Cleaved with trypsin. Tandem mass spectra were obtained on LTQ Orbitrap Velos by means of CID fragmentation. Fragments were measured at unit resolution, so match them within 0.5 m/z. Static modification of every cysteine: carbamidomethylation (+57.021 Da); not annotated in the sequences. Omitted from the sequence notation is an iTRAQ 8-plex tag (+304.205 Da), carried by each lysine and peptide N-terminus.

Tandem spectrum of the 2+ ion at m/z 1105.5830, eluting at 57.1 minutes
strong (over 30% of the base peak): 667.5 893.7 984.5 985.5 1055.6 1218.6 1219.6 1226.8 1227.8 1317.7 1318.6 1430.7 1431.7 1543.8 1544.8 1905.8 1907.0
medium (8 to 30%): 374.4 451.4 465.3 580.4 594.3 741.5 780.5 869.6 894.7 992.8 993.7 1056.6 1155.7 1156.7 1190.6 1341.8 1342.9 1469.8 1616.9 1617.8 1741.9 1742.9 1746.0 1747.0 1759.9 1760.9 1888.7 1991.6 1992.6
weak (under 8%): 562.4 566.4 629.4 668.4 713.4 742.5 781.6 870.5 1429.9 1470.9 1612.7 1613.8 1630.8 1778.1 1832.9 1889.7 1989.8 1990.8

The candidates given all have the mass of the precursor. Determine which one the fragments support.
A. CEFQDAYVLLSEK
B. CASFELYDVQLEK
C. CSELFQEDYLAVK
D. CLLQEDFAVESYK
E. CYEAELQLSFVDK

The answer is A, CEFQDAYVLLSEK.

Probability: 0.99
Fragment ions: 451.4 y1 | 465.3 b1 | 562.4 y2-18 | 566.4 a2 | 580.4 y2 | 594.3 b2 | 667.5 y3 | 668.4 y3 M+1 | 713.4 a3 | 741.5 b3 | 742.5 b3 M+1 | 780.5 y4 | 781.6 y4 M+1 | 869.6 b4 | 870.5 b4 M+1 | 893.7 y5 | 894.7 y5 M+1 | 984.5 b5 | 985.5 b5 M+1 | 992.8 y6 | 993.7 y6 M+1 | 1055.6 b6 | 1056.6 b6 M+1 | 1155.7 y7 | 1156.7 y7 M+1 | 1190.6 a7 | 1218.6 b7 | 1219.6 b7 M+1 | 1226.8 y8 | 1227.8 y8 M+1 | 1317.7 b8 | 1318.6 b8 M+1 | 1341.8 y9 | 1342.9 y9 M+1 | 1430.7 b9 | 1431.7 b9 M+1 | 1469.8 y10 | 1470.9 y10 M+1 | 1543.8 b10 | 1544.8 b10 M+1 | 1612.7 b11-18 | 1616.9 y11 | 1617.8 y11 M+1 | 1630.8 b11 | 1741.9 b12-18 | 1742.9 b12-17 | 1746.0 y12 | 1747.0 y12 M+1 | 1759.9 b12 | 1760.9 b12 M+1